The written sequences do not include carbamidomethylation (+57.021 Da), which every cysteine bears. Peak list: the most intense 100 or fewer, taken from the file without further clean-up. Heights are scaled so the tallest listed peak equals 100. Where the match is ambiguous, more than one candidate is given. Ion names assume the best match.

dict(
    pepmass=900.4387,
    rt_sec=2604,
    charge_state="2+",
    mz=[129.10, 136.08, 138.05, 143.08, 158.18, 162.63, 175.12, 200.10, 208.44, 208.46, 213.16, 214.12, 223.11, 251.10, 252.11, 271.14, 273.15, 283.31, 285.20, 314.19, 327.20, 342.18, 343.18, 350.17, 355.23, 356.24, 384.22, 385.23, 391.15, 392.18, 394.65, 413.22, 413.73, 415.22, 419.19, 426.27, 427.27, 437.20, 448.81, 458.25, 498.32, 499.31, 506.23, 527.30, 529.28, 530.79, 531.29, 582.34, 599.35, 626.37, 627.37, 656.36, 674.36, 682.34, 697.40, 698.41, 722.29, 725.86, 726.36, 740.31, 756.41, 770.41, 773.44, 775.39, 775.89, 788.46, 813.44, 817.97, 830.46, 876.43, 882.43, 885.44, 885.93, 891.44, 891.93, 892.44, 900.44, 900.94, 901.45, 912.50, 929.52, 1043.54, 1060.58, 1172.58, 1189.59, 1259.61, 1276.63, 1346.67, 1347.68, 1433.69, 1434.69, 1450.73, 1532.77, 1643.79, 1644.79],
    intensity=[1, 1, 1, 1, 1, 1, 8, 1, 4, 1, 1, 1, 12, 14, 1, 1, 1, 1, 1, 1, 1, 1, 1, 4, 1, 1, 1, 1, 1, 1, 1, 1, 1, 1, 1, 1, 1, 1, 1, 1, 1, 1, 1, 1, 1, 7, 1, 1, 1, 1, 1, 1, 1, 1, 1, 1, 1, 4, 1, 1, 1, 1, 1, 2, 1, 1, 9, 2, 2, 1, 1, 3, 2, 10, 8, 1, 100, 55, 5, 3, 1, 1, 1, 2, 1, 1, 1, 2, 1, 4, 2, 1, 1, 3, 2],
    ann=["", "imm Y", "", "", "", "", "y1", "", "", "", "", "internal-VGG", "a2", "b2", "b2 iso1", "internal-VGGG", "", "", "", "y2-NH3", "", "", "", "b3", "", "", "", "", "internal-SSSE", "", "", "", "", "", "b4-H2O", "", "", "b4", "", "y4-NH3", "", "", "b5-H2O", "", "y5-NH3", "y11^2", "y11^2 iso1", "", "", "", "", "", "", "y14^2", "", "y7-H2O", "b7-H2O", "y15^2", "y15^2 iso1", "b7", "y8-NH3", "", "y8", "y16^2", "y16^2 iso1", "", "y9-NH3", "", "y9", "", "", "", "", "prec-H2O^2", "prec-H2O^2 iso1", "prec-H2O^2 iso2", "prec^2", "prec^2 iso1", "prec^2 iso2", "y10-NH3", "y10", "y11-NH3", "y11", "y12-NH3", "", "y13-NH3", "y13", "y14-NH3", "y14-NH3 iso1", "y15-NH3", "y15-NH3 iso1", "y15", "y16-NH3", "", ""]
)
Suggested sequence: SYVSSSEMVGGGLASGRR
ID confidence: 0.99
Elemental formula: C73H122N24O27S | Calculated monoisotopic mass: 1798.8632 Da | Matched intensity: 85% | Cleavages seen: 9 of 17 | Protein: Glial fibrillary acidic protein (GFAP, A0ABI7WV05) | Location: 13-30 | Neutral mass: 1798.863 Da | Stretches of unproven order: S1-Y2, S6-E7, G11-R17

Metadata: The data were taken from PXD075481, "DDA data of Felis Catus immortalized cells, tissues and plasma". Material from Felis catus was analysed. Sample details: material: brain tissue; health: healthy. Enzyme: trypsin. Mass spectrometer Q Exactive HF, fragmentation HCD.